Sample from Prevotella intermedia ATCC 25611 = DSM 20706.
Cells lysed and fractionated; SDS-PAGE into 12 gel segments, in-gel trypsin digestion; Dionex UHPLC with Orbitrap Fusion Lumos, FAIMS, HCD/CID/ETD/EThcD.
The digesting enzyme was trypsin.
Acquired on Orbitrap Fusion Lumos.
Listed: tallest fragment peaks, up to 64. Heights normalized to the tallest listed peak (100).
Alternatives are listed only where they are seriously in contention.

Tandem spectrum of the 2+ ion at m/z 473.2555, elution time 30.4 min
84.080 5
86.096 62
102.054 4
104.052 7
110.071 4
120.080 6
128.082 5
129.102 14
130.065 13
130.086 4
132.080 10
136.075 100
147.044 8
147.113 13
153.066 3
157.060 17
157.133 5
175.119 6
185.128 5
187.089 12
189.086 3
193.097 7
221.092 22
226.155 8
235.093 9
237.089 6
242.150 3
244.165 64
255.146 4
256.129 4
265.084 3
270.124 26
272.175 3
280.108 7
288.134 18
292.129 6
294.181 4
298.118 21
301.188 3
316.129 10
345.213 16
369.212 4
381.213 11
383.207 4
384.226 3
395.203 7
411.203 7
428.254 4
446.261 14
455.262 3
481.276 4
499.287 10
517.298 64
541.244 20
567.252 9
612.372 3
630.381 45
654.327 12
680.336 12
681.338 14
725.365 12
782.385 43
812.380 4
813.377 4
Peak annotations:
147.113: y1 +K
244.165: y2 +P
345.213: y3 +T
446.261: y4 +T
517.298: y5 +A
630.381: y6 +I
316.129: b2 +EW
129.102: y1-H2O
130.086: y1-NH3
226.155: y2-H2O
428.254: y4-H2O
499.287: y5-H2O
612.372: y6-H2O
298.118: b2-H2O
411.203: b3-H2O
102.054: a1
288.134: a2
157.133: int. IA-CO
185.128: int. IA
84.080: immonium K-NH3
86.096: immonium L/I
Peptide: EWIATTPK
Estimated confidence: very strong
Could also be: none
Chemical formula: C44H68N10O13; Theoretical neutral mass: 944.4967 Da; Mass error: -0.3 ppm; Intensity explained: 46%; Residues whose order the peaks leave open: E1-W2